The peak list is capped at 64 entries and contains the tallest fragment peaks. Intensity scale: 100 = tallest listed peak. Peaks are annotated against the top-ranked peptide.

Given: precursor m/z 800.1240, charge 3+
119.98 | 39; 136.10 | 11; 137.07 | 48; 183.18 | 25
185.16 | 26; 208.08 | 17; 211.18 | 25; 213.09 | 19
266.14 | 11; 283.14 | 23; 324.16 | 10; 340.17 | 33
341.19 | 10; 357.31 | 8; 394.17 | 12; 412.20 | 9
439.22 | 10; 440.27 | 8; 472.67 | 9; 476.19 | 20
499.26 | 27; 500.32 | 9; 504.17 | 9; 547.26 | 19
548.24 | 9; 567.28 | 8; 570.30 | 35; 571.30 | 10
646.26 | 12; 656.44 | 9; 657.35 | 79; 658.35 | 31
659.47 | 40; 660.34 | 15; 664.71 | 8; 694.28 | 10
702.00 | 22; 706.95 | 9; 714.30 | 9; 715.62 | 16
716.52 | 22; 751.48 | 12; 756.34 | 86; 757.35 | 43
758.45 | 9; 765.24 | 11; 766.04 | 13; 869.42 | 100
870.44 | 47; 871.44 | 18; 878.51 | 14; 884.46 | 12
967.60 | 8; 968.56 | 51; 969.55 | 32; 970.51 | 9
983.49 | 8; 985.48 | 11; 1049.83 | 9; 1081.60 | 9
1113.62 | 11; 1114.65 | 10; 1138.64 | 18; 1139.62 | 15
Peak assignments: {"Imm-F": 119.98, "y1-H2O": 137.07, "b2": 208.08, "y2-NH3": 266.14, "y2": 283.14, "y3-H2O": 394.17, "y3": 412.20, "y4": 499.26, "y4 isotope": 500.32, "b5": 547.26, "b5 isotope": 548.24, "y5": 570.30, "y5 isotope": 571.30, "y6": 657.35, "y6 isotope": 658.35, "b12(2+)": 659.47, "y7": 756.34, "y14(2+) or b14(2+)": 765.24, "y8": 869.42, "b9-H2O": 967.60, "y9": 968.56, "y9 isotope": 969.55, "y10": 1081.60, "b10": 1113.62, "b10 isotope": 1114.65, "y11": 1138.64, "y11 isotope": 1139.62}
Plausible peptides:
1) AK(+8)PLEPILDQFGLVLVSASEQK(+8)	99%
Calculated mass: 2397.3490 Da; Mass error: +0.5 ppm; Share of listed intensity explained: 57%; Bond coverage: 13 of 21; Protein: eIF-2-alpha kinase activator GCN1 (GCN1, P33892); Protein's organism: Saccharomyces cerevisiae

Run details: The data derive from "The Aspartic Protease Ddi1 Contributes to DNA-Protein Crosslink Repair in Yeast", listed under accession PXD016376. Taxonomy: Saccharomyces cerevisiae. The study asks whether the conserved aspartic protease Ddi1 helps repair DNA-protein crosslinks in budding yeast. Chromatin from yeast lacking WSS1 and DDI1, complemented with either wild-type DDI1 or the protease-dead ddi1-D220A and treated with hydroxyurea, was compared by SILAC proteomics. Recorded for this sample: material: chromatin fraction. Digest: trypsin. Mass spectrometer: Orbitrap Fusion. Fragmentation method: HCD. Fragment tolerance: 0.5 m/z.